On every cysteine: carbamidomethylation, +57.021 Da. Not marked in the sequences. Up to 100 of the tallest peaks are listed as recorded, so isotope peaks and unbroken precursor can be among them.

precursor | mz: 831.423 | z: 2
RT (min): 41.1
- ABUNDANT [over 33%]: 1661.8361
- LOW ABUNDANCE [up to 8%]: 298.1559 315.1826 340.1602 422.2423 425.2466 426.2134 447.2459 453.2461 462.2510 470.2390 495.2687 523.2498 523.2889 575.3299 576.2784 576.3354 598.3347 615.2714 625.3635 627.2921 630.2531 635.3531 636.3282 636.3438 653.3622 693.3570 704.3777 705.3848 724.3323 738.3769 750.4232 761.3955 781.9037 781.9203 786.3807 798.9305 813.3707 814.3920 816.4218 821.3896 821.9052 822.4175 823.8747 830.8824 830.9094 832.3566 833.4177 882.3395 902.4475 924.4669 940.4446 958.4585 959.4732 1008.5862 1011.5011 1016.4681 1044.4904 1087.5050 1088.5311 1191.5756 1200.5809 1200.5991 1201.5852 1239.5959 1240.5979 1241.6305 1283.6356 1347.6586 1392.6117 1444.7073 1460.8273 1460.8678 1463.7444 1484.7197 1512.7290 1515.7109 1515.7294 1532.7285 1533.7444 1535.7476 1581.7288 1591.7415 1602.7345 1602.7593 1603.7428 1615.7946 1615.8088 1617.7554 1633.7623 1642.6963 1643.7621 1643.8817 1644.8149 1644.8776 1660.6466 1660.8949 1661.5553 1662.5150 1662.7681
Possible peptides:
1. KWFLEGYSQTFQK (confidence 90%)
Modified residues: none | Formula: C80H112N18O21 | Explained intensity: 60% | Cleavages seen: 11 of 12 | Residues whose order the peaks leave open: F11-Q12
Peak assignments: 298.1559 is b2-NH3; 315.1826 is b2; 422.2423 is y3; 462.2510 is b3; 523.2889 is y4; 575.3299 is b4; 576.3354 is b4+i; 704.3777 is b5; 705.3848 is b5+i; 738.3769 is y6; 761.3955 is b6; 822.4175 is parent-H2O²⁺; 924.4669 is b7; 940.4446 is y8-H2O; 958.4585 is y8; 1011.5011 is b8; 1087.5050 is y9; 1200.5809 is y10; 1201.5852 is y10+i; 1240.5979 is b10; 1347.6586 is y11; 1515.7109 is b12; 1533.7444 is y12; 1661.8361 is parent

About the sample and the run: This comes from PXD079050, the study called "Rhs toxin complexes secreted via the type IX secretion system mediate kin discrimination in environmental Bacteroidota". Material from Chryseobacterium nematophagum was analysed. The sample: material: culture supernatant (secreted proteins); time: overnight culture; extract: TCA precipitation. Proteolysis: trypsin. The spectra were recorded on timsTOF HT.